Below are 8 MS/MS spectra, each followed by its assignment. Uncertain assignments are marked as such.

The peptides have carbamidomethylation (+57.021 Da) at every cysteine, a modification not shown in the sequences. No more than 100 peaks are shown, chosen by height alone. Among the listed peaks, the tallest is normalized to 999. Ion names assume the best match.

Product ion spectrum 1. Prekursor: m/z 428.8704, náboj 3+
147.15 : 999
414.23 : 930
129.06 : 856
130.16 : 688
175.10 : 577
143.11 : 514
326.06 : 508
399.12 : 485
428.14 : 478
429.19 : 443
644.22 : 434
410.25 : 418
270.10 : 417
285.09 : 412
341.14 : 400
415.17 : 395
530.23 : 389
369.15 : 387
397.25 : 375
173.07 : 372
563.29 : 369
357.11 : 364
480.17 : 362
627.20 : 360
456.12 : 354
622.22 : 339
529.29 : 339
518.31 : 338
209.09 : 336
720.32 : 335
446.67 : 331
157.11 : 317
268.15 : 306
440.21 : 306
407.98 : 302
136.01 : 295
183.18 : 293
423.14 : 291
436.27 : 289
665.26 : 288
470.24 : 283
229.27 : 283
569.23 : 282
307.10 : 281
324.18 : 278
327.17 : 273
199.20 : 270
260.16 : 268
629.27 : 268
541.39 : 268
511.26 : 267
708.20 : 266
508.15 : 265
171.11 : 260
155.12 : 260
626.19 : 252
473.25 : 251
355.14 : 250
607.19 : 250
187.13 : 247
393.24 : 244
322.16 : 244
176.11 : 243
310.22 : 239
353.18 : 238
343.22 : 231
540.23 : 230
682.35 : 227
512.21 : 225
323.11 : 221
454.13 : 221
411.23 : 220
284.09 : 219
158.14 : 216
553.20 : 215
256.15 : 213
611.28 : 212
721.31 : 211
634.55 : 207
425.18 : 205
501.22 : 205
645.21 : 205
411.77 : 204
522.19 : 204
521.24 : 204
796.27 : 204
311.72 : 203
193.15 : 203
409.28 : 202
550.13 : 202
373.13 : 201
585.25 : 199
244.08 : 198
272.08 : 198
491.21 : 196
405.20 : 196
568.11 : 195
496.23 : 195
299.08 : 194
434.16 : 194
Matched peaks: y1 +K 147.15; y2 +I 260.16; y4 +EE 518.31; y6²⁺ +NL 373.13; y9²⁺ +NFM 569.23; b3 +M(ox)NF 409.28; b4 +M 540.23; y1-H2O 129.06; b2-H2O 244.08; b4-H2O 522.19; precursor-H2O³⁺ 423.14
Possible identities:
  M(ox)NFMNLEEIK, probability 35%
  MNFM(ox)NLEEIK, probability 15%
  other, probability 50%
The doubt is over which residue is modified.

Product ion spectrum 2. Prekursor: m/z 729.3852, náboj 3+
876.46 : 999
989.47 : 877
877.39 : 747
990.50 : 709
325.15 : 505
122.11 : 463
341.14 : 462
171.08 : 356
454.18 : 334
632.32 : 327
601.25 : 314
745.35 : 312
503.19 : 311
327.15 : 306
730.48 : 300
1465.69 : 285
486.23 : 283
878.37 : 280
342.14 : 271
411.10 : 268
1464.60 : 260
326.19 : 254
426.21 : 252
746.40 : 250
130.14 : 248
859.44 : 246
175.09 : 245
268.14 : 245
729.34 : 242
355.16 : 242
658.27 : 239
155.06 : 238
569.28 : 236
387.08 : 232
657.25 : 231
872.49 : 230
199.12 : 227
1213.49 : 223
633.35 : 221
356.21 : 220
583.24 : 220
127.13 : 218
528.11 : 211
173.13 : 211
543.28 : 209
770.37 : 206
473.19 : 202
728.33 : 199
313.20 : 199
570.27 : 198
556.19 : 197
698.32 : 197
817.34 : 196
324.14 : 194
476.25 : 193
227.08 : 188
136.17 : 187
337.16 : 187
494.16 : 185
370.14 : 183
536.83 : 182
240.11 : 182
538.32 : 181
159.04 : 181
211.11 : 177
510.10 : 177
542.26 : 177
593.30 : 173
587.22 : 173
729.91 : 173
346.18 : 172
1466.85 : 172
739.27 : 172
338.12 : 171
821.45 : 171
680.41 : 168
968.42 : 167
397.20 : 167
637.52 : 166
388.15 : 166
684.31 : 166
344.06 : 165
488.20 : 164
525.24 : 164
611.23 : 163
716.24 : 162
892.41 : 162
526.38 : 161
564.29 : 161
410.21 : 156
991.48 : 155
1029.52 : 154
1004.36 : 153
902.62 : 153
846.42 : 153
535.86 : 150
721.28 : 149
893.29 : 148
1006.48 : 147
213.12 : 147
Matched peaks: no assignments
Possible identities: unidentified

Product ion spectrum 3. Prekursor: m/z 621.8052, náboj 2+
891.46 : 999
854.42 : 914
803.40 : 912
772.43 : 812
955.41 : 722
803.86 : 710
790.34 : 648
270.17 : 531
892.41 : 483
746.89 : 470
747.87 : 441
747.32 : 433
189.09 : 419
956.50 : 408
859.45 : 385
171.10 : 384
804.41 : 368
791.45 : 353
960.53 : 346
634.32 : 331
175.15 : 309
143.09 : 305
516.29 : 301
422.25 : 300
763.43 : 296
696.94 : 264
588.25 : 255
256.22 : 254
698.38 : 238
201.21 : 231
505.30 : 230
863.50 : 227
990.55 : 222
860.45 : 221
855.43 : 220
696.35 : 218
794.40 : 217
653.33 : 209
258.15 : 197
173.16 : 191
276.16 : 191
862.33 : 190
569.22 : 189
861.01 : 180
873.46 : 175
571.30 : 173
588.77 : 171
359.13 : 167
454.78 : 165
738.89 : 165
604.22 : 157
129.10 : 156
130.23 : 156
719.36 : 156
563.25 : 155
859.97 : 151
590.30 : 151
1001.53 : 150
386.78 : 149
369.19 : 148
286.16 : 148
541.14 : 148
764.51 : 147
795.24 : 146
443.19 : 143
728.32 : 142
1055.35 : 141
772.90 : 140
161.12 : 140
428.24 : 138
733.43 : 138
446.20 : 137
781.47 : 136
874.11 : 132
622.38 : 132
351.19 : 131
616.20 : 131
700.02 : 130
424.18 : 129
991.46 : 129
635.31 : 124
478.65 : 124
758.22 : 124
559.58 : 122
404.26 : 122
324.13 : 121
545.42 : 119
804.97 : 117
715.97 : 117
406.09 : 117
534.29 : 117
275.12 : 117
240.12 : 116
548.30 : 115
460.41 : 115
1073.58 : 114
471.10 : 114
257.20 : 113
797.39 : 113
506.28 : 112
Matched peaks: no assignments
Possible identities: none found

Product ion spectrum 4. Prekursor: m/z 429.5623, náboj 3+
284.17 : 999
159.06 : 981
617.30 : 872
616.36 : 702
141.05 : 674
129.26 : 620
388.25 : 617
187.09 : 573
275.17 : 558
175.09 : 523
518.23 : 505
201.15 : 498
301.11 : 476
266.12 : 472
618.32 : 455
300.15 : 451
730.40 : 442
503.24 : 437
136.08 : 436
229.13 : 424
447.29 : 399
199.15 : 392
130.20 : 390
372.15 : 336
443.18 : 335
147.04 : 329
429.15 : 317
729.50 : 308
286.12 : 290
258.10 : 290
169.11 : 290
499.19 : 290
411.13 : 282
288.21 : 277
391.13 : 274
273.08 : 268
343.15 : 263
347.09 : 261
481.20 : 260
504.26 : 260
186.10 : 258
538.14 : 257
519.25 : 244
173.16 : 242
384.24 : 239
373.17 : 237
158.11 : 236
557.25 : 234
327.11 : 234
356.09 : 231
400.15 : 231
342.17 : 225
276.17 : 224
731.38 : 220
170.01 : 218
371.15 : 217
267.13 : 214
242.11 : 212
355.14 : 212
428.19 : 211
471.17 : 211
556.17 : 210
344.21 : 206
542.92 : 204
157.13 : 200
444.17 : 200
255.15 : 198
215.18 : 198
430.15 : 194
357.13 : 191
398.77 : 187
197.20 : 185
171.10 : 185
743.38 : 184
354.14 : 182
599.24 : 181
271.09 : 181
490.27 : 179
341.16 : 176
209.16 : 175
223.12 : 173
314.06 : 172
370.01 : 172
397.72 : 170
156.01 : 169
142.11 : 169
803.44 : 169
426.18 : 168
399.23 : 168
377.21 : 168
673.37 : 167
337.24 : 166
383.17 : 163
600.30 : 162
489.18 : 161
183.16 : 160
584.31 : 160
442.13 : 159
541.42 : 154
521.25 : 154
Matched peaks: y1 +K 147.04; y2 +H 284.17; y3 +Y 447.29; y4 +A 518.23; y5 +V 617.30; y6 +I 730.40; b2 +GE 187.09; b3 +L 300.15; b6 +DAA 557.25; y2-H2O 266.12; a2 159.06; Y immonium 136.08; y5 13C 618.32; y6 13C 731.38
Possible identities:
  GELDAAIVAYHK, probability 85%
  other, probability 15%

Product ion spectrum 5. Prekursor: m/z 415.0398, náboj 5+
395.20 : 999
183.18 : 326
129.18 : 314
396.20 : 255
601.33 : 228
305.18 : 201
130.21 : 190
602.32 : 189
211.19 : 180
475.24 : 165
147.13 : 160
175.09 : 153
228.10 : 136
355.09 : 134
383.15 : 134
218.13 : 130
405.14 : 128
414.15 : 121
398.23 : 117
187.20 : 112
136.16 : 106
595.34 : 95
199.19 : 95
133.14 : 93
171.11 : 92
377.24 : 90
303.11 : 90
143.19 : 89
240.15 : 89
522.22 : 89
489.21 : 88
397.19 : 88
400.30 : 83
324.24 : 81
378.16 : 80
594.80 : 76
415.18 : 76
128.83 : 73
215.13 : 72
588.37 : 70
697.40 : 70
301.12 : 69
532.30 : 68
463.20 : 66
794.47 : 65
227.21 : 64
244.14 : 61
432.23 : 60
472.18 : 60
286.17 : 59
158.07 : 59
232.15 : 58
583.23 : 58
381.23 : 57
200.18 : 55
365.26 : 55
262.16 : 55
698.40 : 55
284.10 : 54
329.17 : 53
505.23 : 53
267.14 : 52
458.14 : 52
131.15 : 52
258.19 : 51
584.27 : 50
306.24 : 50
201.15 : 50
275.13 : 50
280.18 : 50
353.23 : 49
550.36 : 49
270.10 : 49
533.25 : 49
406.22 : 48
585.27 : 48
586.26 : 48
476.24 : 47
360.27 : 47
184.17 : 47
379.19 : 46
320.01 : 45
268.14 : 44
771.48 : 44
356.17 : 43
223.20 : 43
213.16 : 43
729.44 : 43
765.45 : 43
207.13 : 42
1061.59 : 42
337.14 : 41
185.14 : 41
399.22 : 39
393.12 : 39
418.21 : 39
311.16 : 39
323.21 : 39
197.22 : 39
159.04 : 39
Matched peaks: no assignments
Possible identities: none found

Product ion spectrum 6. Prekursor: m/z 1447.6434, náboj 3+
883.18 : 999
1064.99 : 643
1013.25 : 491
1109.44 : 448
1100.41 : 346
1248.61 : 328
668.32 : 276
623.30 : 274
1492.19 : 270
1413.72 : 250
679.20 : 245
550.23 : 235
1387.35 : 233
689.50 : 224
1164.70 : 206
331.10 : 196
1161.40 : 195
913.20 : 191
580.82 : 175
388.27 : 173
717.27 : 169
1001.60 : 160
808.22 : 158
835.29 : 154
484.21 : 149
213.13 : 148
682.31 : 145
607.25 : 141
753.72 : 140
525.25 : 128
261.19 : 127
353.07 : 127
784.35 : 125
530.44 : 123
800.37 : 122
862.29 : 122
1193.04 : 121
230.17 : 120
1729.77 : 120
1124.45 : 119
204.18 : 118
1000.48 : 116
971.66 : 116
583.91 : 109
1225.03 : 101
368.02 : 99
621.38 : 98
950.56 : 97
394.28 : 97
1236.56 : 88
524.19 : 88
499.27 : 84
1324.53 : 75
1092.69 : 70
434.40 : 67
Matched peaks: no assignments
Possible identities: unidentified

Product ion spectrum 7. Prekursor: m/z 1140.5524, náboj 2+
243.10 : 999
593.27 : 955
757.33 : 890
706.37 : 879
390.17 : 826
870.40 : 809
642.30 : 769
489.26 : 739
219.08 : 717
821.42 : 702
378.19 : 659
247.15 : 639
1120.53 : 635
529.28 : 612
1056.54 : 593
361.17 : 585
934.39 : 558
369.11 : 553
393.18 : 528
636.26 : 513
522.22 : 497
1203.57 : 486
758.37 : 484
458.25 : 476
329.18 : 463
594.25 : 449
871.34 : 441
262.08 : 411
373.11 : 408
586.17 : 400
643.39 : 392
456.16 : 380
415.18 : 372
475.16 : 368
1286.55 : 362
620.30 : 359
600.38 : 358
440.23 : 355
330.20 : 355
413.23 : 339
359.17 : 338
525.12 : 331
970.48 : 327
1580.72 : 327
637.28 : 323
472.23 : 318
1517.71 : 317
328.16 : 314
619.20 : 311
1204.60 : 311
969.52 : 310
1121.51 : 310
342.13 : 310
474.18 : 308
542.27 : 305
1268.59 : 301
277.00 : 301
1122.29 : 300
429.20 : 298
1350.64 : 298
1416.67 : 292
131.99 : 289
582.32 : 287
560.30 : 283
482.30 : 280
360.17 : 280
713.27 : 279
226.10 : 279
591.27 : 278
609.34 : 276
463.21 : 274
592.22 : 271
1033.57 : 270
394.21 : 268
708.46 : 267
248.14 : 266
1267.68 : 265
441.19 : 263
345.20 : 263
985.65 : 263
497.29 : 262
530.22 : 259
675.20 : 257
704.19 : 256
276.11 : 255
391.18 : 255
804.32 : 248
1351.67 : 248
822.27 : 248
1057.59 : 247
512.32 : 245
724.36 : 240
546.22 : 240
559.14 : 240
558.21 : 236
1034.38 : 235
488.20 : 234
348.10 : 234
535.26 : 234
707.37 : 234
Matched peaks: y3 +M(ox)VK 393.18; y4 +E 522.22; y5 +A 593.27; y6 +L 706.37; y7 +D 821.42; y8 +L 934.39; y9 +V 1033.57; y10 +S 1120.53; y11 +F 1267.68; b2 +VF 247.15; b3 +N 361.17; b4 +Q 489.26; b5 +F 636.26; y7-NH3 804.32; b4-NH3 472.23; a2 219.08; y5 13C 594.25; y6 13C 707.37; y7 13C 822.27; y10 13C 1121.51
Possible identities:
  VFNQFTEM(ox)FSVLDLAEM(ox)VK, probability 99%

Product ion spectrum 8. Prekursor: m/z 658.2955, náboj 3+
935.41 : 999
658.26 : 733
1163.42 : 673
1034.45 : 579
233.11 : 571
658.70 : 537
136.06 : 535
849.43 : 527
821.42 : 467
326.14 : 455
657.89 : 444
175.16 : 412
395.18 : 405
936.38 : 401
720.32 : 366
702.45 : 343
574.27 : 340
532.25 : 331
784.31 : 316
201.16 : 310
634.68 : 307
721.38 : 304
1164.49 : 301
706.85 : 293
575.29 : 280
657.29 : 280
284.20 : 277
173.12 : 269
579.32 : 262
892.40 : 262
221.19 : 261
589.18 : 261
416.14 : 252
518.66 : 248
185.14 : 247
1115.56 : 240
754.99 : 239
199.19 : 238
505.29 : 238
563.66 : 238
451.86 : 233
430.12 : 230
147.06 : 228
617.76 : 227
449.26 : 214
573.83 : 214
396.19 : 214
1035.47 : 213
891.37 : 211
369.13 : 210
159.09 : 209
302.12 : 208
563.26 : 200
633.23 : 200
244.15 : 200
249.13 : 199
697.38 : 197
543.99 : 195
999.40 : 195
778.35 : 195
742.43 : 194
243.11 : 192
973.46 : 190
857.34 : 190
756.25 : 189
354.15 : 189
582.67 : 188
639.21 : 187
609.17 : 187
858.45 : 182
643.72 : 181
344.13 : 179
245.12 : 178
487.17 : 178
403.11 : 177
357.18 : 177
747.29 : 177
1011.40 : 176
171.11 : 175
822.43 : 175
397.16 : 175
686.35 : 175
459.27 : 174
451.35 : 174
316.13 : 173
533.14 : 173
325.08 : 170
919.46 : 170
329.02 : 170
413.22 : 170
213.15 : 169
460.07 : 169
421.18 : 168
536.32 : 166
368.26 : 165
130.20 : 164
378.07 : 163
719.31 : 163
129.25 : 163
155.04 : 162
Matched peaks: no assignments
Possible identities: no confident match

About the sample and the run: Sample from Trichodesmium erythraeum IMS101. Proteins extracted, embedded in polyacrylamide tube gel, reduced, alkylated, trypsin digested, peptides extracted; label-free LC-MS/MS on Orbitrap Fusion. Protease: trypsin. The peptides were measured on Orbitrap Fusion. Fragment tolerance: 0.5 m/z.